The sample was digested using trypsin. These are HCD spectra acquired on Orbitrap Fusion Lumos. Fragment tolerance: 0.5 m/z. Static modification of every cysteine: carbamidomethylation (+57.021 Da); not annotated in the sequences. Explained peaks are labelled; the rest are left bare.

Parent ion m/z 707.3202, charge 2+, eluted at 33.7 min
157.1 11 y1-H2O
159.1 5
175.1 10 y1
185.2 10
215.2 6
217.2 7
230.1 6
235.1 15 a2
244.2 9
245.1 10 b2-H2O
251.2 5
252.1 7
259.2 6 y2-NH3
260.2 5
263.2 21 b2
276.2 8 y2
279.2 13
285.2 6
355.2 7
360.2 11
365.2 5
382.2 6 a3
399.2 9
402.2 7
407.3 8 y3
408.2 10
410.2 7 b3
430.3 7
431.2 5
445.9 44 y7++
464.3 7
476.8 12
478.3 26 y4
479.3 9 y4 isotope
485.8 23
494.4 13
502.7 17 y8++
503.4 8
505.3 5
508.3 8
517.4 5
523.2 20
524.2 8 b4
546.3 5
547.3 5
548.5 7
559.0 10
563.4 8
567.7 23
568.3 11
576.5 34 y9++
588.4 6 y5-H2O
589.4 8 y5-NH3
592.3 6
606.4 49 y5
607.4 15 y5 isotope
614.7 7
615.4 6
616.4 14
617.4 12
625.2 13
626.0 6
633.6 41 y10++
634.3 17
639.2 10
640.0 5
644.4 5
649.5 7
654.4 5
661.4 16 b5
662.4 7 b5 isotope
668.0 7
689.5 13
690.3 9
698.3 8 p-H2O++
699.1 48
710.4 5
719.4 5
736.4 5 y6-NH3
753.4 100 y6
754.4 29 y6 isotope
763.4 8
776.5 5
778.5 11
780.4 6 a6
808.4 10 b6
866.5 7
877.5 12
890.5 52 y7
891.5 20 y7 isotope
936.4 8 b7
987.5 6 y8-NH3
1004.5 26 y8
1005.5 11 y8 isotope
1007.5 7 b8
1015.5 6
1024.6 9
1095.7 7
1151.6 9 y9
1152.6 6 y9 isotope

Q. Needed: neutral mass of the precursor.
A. 1412.626 Da; that is (m/z − 1.00728) times 2.

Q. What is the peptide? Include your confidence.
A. FDFNHFQAMTR
Chance of being right: 0.99

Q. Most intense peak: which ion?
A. The identity of the m/z 753.4 peak is y6: the last 6 residues (FQAMTR), charge 1+.